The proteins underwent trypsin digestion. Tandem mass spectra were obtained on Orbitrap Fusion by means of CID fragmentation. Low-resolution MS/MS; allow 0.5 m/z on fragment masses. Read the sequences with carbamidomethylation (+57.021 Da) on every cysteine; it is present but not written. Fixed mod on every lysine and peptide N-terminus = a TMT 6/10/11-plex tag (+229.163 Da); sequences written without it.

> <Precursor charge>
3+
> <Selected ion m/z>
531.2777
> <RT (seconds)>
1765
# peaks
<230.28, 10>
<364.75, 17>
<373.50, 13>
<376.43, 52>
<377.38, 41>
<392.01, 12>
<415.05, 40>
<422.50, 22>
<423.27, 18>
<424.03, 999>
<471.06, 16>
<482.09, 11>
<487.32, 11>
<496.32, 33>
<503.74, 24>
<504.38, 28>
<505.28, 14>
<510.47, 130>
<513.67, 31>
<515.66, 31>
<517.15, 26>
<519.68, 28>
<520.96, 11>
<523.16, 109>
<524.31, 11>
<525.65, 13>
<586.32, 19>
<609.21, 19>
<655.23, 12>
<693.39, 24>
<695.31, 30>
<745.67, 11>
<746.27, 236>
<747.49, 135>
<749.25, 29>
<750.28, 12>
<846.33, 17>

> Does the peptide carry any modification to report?
Yes. Present: oxidation on M9.

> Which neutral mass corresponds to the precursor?
A neutral mass of 1590.811 Da follows from (m/z − 1.00728) × 3.

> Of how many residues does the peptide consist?
It contains 10 residues.

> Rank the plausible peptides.
ATPSCPPEM(+15.99)K [very likely, 95%]

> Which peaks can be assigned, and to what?
424.03 y5++ | 746.27 b5 | 523.16 y2 | 749.25 y4 | 503.74 y6++ | 750.28 y4 isotope | 524.31 y2 isotope

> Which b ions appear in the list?
b5.